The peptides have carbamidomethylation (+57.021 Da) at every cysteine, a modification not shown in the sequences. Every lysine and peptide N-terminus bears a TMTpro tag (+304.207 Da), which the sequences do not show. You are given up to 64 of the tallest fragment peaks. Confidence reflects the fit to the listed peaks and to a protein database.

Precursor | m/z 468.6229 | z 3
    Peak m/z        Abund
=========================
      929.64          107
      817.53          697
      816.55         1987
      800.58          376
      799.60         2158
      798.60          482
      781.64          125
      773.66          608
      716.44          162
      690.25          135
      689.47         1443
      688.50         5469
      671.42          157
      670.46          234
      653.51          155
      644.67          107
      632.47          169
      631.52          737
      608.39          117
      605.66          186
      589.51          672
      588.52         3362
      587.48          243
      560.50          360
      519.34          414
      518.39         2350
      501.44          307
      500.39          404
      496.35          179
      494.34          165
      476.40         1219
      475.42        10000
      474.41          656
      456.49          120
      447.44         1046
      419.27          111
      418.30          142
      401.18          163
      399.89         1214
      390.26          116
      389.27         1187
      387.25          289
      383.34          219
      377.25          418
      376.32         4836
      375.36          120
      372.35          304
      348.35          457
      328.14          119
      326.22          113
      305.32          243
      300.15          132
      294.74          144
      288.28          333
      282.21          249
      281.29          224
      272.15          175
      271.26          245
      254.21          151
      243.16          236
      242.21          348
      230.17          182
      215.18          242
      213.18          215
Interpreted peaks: 475.42 = b2; 688.50 = y6; 376.32 = b1; 588.52 = b3; 518.39 = y4; 799.60 = y7-NH3; 816.55 = y7; 689.47 = y6 13C; 476.40 = b2 13C; 399.89 = y7-H2O++; 389.27 = y3; 447.44 = a2; 631.52 = y5; 817.53 = y7 13C; 589.51 = b3 13C; 773.66 = b5; 348.35 = a1; 377.25 = b1 13C; 519.34 = y4 13C; 500.39 = y4-H2O; 800.58 = y7-NH3 13C; 560.50 = a3; 288.28 = y2; 372.35 = y3-NH3; 387.25 = b5++; 271.26 = y2-NH3; 670.46 = y6-H2O; 632.47 = y5 13C; 390.26 = y3 13C; 929.64 = y8
Possible sequences: {"AVIQGLETLR": "very high"}
Modified residues: only the fixed ones
Chemical formula: C56[13C]7H111N15[15N]2O18
Error: +0.0 ppm
Bonds covered: 8 of 9
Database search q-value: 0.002
Protein's organism: Homo sapiens
Neutral mass: 1402.847 Da
Stretches of unproven order: L9-R10

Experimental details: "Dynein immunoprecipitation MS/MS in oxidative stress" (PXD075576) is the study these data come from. Species of origin: Homo sapiens. Digested with trypsin. Mass spectrometer: Orbitrap Eclipse. Fragmentation method: HCD. Fragment m/z values are accurate only to about 0.5.